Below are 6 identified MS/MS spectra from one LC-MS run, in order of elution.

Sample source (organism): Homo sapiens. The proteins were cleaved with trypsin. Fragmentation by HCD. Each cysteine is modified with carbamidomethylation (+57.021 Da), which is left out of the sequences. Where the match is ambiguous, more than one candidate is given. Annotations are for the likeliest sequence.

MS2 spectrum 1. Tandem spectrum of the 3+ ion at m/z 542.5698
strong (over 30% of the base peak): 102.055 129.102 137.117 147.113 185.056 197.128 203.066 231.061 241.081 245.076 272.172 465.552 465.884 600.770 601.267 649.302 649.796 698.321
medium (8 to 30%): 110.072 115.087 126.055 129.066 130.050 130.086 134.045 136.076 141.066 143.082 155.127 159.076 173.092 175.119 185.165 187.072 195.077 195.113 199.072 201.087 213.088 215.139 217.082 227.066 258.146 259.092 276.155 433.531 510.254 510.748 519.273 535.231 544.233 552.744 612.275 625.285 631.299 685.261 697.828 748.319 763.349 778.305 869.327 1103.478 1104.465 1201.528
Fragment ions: 147.113 -> y1 +K, 276.155 -> y2 +E, 519.273 -> y4 +N(deam)K, 763.349 -> y6 +DE, 1104.465 -> y9 +PED, 552.744 -> y9^2+, 1201.528 -> y10 +P, 601.267 -> y10^2+, 649.796 -> y11^2+ +P, 433.531 -> y11^3+, 698.321 -> y12^2+ +P, 465.884 -> y12^3+, 231.061 -> b2 +DD, 748.319 -> b7, 129.102 -> y1-H2O, 130.086 -> y1-NH3, 258.146 -> y2-H2O, 631.299 -> y5-NH3, 544.233 -> y9-NH3^2+, 203.066 -> a2, 102.055 -> imm. E
Leading candidate: DDPPPPEDDEN(deam)KEK
Match confidence: confident
Lower-ranked matches: none close
Modifications: deamidation on N11 | From protein: S-phase kinase-associated protein 1 (SKP1, P63208) | Residues: 67-80 | Species: Homo sapiens

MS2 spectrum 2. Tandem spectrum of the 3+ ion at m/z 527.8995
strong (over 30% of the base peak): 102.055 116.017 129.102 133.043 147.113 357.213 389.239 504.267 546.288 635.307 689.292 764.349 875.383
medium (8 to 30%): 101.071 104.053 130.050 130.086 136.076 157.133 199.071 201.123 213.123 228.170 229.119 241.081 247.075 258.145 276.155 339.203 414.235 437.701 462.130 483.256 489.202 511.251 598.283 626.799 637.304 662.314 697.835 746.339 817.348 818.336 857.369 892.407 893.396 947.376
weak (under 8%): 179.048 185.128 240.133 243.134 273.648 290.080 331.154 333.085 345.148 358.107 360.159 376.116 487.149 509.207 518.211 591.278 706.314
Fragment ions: 147.113 -> y1 +K, 276.155 -> y2 +E, 389.239 -> y3 +L, 504.267 -> y4 +D, 635.307 -> y5 +M, 764.349 -> y6 +E, 893.396 -> y7 +Q(deam), 228.170 -> b2 +KV, 357.213 -> b3 +E, 414.235 -> b4 +G, 689.292 -> b6 +DC, 345.148 -> b6^2+, 818.336 -> b7 +Q(deam), 947.376 -> b8 +E, 129.102 -> y1-H2O, 130.086 -> y1-NH3, 258.145 -> y2-H2O, 746.339 -> y6-H2O, 875.383 -> y7-H2O, 518.211 -> y8-H2O^2+, 339.203 -> b3-H2O, 511.251 -> b5-H2O, 201.123 -> int VE-CO, 229.119 -> int VE, 243.134 -> int LE, 247.075 -> int MD, 290.080 -> int CQ(deam), 333.085 -> int GDC, 358.107 -> int EMD-H2O, 360.159 -> int MDL, 376.116 -> int EMD, 462.130 -> int EGDC, 489.202 -> int EMDL, 102.055 -> imm. E, 104.053 -> imm. M, 133.043 -> imm. C(cam)
Leading candidate: KVEGDCQ(deam)EMDLEK
Match confidence: probable
Lower-ranked matches: none close
Modifications: deamidation on Q7 | From protein: P antigen family member 4 (PAGE4, O60829) | Residues: 58-70 | Species: Homo sapiens

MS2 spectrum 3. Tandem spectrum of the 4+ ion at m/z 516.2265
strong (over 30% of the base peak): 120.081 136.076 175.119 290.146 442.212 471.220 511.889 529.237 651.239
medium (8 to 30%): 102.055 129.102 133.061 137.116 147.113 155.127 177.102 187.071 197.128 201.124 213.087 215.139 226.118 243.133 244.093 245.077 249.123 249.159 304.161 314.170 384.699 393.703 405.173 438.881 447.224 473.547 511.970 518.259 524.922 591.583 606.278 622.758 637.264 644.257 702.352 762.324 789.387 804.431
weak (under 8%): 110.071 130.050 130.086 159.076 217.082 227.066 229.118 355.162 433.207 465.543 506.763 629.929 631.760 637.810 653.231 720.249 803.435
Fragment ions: 175.119 -> y1 +R, 290.146 -> y2 +D, 405.173 -> y3 +D, 651.239 -> y5 +MD, 631.760 -> y10^2+, 473.547 -> y11^3+ +R, 511.889 -> y12^3+ +D, 529.237 -> b5, 644.257 -> b6 +D, 471.220 -> b12^3+, 591.583 -> b15^3+ +MDD, 629.929 -> b16^3+ +D, 622.758 -> y10-H2O^2+, 511.970 -> precursor-NH3^4+, 217.082 -> int ED-CO, 227.066 -> int ED-H2O, 245.077 -> int ED, 102.055 -> imm. E
Leading candidate: RGAEDDRGPWRN(deam)MDDDR
Match confidence: probable
Lower-ranked matches: none close
Modifications: deamidation on N12 | From protein: Eukaryotic translation initiation factor 3 subunit A (EIF3A, Q14152) | Residues: 1131-1147 | Species: Homo sapiens

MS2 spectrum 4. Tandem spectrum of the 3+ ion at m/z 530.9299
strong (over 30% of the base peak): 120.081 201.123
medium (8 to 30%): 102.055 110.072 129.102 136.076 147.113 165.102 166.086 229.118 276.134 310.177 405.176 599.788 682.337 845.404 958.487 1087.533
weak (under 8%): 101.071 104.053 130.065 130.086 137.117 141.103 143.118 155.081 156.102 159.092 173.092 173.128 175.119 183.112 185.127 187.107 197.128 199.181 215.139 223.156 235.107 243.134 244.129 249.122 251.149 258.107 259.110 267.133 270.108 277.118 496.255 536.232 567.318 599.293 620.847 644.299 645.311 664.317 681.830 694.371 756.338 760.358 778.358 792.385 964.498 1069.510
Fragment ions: 147.113 -> y1 +K, 310.177 -> y2 +Y, 567.318 -> y4 +KQ(deam), 682.337 -> y5 +D, 845.404 -> y6 +Y, 958.487 -> y7 +I, 1087.533 -> y8 +E, 681.830 -> y10^2+ +FQ, 229.118 -> b2 +DI, 129.102 -> y1-H2O, 130.086 -> y1-NH3, 1069.510 -> y8-H2O, 599.293 -> y9-H2O^2+, 599.788 -> y9-NH3^2+, 201.123 -> a2, 215.139 -> int EI-CO, 243.134 -> int EI, 244.129 -> int DK, 258.107 -> int QE, 276.134 -> int FQ, 405.176 -> int FQE, 536.232 -> int YDKQ(deam), 101.071 -> imm. Q, 102.055 -> imm. E, 120.081 -> imm. F, 136.076 -> imm. Y
Leading candidate: DIFQEIYDKQ(deam)YK
Match confidence: confident
Lower-ranked matches: none close
Modifications: deamidation on Q10 | From protein: Isocitrate dehydrogenase [NADP] cytoplasmic (IDH1, O75874) | Residues: 225-236 | Species: Homo sapiens

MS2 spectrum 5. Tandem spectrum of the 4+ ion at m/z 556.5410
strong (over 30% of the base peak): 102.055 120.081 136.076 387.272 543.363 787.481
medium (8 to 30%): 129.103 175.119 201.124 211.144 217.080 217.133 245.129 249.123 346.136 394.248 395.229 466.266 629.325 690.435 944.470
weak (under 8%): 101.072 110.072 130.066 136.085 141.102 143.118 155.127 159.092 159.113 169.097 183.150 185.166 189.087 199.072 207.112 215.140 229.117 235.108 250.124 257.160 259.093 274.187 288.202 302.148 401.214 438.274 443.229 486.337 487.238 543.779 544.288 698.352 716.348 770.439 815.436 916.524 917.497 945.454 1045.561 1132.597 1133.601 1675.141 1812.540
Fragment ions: 175.119 -> y1 +R, 274.187 -> y2 +V, 387.272 -> y3 +I, 486.337 -> y4 +V, 543.363 -> y5 +G, 690.435 -> y6 +F, 787.481 -> y7 +P, 394.248 -> y7^2+, 916.524 -> y8 +E, 1045.561 -> y9 +E, 1132.597 -> y10 +S, 169.097 -> b2 +AP, 466.266 -> b5 +SPL, 629.325 -> b6 +Y, 815.436 -> b8 +SV, 944.470 -> b9 +E, 257.160 -> y2-NH3, 698.352 -> b7-H2O, 141.102 -> a2, 438.274 -> a5, 183.150 -> int PL-CO, 189.087 -> int SE-CO, 199.072 -> int SE-H2O, 201.124 -> int VE-CO, 207.112 -> int FS-CO, 211.144 -> int PL, 217.080 -> int SE, 217.133 -> int PF-CO, 229.117 -> int VE, 235.108 -> int FS, 245.129 -> int PF, 259.093 -> int EE, 302.148 -> int PFG, 395.229 -> int PSPL, 102.055 -> imm. E, 120.081 -> imm. F, 136.076 -> imm. Y, 1133.601 -> y10 M+1
Leading candidate: APSPLYSVEFSEEPFGVIVR
Match confidence: confident
Lower-ranked matches: none close
Modifications: none | From protein: Lysosomal alpha-glucosidase (GAA, P10253) | Residues: 204-223 | Species: Homo sapiens

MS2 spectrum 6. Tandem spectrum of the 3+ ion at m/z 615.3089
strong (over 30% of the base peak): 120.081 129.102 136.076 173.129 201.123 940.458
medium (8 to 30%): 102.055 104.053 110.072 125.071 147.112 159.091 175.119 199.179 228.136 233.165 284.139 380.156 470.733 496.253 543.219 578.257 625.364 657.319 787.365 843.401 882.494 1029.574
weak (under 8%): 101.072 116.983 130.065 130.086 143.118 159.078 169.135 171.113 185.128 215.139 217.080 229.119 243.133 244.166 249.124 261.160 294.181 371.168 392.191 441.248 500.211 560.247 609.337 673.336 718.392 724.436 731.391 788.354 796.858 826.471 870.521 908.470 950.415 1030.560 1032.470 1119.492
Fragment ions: 147.112 -> y1 +K, 294.181 -> y2 +F, 441.248 -> y3 +F, 657.319 -> y5 +SE, 843.401 -> y6 +W, 940.458 -> y7 +P, 470.733 -> y7^2+, 578.257 -> b6, 129.102 -> y1-H2O, 130.086 -> y1-NH3, 560.247 -> b6-H2O, 673.336 -> b7-H2O, 787.365 -> b8-H2O, 788.354 -> b8-NH3, 101.072 -> a1, 159.078 -> int GT, 217.080 -> int SE, 228.136 -> int LN, 284.139 -> int PW, 371.168 -> int PWS, 500.211 -> int PWSE, 102.055 -> imm. E, 120.081 -> imm. F, 136.076 -> imm. Y, 159.091 -> imm. W
Leading candidate: QGAGTYLNVPWSEFFK
Match confidence: probable
Lower-ranked matches: none close
Modifications: none | From protein: L-fucose kinase (FCSK, Q8N0W3) | Residues: 449-464 | Species: Homo sapiens